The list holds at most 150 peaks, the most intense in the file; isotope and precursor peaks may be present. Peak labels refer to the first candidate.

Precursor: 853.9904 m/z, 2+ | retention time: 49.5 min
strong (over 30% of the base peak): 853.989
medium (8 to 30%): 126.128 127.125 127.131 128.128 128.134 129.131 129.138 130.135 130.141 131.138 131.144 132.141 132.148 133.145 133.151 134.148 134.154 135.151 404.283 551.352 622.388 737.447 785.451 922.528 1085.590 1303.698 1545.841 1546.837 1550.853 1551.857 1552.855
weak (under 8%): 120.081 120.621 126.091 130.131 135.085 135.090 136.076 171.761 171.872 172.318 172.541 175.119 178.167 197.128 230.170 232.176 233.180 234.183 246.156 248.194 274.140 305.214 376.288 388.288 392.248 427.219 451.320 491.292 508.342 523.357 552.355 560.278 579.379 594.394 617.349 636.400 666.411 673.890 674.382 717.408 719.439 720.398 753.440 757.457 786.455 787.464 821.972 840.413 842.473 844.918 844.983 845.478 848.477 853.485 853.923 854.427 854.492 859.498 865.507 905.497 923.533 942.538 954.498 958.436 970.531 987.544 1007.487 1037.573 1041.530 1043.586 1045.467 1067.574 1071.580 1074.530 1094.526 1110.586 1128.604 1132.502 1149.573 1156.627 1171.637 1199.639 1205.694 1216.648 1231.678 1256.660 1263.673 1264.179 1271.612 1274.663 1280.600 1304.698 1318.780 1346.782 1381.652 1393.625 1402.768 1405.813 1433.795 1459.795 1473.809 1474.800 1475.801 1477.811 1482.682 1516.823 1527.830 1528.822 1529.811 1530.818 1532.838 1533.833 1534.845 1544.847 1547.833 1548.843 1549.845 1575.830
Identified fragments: y1 = 451.320, y2 = 508.342, y3 = 579.379, y4 = 636.400, y5 = 737.447, y6 = 865.507, y7 = 922.528, y8 = 1085.590, y9 = 1156.627, y10 = 1303.698, b1 = 404.283, b2 = 551.352, b3 = 622.388, b4 = 785.451, b5 = 842.473, b6 = 970.531, b7 = 1071.580, b8 = 1128.604, b9 = 1199.639, b10 = 1256.660, y5-H2O = 719.439, y6-NH3 = 848.477, y7-NH3 = 905.497, y8-H2O = 1067.574, b8-H2O = 1110.586, a1 = 376.288, a2 = 523.357, a3 = 594.394, a4 = 757.457, a6 = 942.538, a7 = 1043.586, a9 = 1171.637, parent-H2O++ = 844.983, parent++ = 853.989, F immonium = 120.081, Y immonium = 136.076, whole tag = 305.214, reporter = 126.128, reporter = 127.125, reporter = 127.131, reporter = 128.128, reporter = 128.134, reporter = 129.131, reporter = 129.138, reporter = 130.131, reporter = 130.135, reporter = 130.141, reporter = 131.138, reporter = 131.144, reporter = 132.141, reporter = 132.148, reporter = 133.145, reporter = 133.151, reporter = 134.148, reporter = 134.154, reporter = 135.151, b2 iso1 = 552.355, b4 iso1 = 786.455, parent-H2O++ iso1 = 845.478, parent++ iso1 = 854.492, y7 iso1 = 923.533, y10 iso1 = 1304.698
Possible identities: {"(tmtpro)-VFAYGQTGAGK(tmtpro)": "99%"}
Mods: a TMTpro tag on the N-terminus and a TMTpro tag on K11 | Elemental formula: C66[13C]14H125N15[15N]4O21 | Theoretical neutral mass: 1705.9649 Da | Mass error: +0.8 ppm | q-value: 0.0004 | Organism: Mus musculus | Observed mass: 1705.966 Da | Termini: one end was not made by the enzyme | Order not shown by the fragments: none

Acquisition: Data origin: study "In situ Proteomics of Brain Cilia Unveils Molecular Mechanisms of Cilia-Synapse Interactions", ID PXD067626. Material from Mus musculus was analysed. Conditions of this sample: extract: streptavidin-enriched biotinylated proteins; fraction: fraction 10. Protein cleavage by trypsin. The experiment used HCD for fragmentation.